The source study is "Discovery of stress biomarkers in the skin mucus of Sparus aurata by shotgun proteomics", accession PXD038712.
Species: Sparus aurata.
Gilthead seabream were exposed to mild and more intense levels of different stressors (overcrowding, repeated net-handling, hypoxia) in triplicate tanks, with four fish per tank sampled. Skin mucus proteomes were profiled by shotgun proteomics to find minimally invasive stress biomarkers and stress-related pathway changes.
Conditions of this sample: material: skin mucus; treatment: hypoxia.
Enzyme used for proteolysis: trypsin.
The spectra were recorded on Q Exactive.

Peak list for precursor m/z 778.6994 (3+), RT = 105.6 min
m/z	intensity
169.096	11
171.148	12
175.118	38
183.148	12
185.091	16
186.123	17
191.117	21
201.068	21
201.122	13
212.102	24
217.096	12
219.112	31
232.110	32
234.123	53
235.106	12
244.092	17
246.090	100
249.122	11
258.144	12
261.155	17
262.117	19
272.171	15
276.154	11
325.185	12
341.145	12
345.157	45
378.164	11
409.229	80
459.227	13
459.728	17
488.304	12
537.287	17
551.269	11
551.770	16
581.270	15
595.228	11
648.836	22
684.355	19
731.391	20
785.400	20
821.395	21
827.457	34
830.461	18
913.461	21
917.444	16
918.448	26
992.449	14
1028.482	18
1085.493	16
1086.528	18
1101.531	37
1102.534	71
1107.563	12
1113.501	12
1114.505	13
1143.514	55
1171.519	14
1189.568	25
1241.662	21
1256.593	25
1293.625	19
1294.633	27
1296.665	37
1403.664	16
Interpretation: MNVVEQTEFIDDQTFQPHR
Reliability: almost certain, 99%
Alternative assignments: none found
Monoisotopic mass: 2333.0746 Da
Precursor mass error: +0.7 ppm
Share of listed intensity explained: 32%
Cleavages seen: 12 of 18
Protein match: Rho GTPase-activating protein 35 (ARHGAP35, A0A671W3B9)
Taxon: Sparus aurata
Order not shown by the fragments: M1-N2, V4-E8, P17-H18
Fragment matches: b(2)+ = 246.090, y(3)+ = 409.229, y(9)+ = 1143.514, b(3)+ = 345.157, y(1)+ = 175.118, y(10)+ = 1256.593, y(7)+ = 913.461, y(6)+ = 785.400, y(5)+ = 684.355, y(8)+ = 1028.482, y(4)+ = 537.287, y(11)+ = 1403.664, internal-TEF = 378.164